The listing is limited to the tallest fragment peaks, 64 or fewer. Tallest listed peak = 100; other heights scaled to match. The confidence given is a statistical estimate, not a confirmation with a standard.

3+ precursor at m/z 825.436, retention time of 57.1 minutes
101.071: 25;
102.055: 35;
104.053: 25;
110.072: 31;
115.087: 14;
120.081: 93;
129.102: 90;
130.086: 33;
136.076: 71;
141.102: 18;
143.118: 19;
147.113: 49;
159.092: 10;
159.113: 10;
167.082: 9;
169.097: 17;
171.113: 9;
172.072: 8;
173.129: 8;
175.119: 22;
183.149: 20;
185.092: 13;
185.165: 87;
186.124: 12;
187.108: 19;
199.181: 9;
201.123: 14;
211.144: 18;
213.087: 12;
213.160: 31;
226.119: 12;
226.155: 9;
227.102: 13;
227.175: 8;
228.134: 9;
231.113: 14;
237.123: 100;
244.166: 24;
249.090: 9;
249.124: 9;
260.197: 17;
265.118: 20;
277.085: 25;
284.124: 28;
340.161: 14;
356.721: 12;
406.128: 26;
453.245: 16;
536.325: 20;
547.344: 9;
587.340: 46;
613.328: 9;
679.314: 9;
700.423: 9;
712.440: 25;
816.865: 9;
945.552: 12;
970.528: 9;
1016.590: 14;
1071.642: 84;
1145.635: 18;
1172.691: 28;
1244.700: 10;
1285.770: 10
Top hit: VIGNMGQTMEQLTPELK(cam)SSILK [0.35]
Ion assignments:
y1-H2O	129.102
a2	185.165
y9	1071.642
y1	147.113
imm. E	102.055
y1-NH3	130.086
b2	213.160
y10	1172.691
imm. Q	101.071
imm. M	104.053
y9^2	536.325
y2	260.197
y11	1285.770
y5	547.344

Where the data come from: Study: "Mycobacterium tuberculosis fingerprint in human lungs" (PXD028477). The study covers Homo sapiens and Mycobacterium tuberculosis H37Rv. EBC lyophilised; 35 µg protein in 5% SDS, TCEP/chloroacetamide, S-Trap trypsin digestion; nanoLC C18 50 cm, 60 min gradient, Q Exactive HF-X DDA top12 HCD; Mascot search against human and M. tuberculosis H37Rv. Experimental condition: material: exhaled breath condensate; extract: total protein, trypsin digest. The proteins had been digested by trypsin. Instrument for these spectra: Q Exactive HF-X.